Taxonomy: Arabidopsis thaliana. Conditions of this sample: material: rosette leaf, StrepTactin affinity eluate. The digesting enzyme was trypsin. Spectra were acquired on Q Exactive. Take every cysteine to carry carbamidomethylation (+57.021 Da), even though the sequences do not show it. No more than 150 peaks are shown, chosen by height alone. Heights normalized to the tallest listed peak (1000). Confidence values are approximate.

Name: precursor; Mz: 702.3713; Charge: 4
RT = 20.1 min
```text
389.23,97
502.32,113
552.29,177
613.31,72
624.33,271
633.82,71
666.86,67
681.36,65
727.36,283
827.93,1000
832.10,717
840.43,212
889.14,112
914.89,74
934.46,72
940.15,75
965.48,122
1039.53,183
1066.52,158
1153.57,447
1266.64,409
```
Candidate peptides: {"AAGIPKACGVNIPYKISTSTNCKTVR": "90%"}
Mods: only the fixed ones
Monoisotopic mass: 2805.4630 Da
Backbone bonds with an ion: 7 of 25
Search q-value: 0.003
Residues whose order the peaks leave open: A1-I4, P5-N11, P13-K15, S19-R26
What each peak is:
552.29 → y14^3
613.31 → int(PKACGV)
633.82 → y11^2
827.93 → y14^2
832.10 → y22^3
965.48 → y8
1039.53 → b11
1066.52 → y9
1153.57 → y10
1266.64 → y11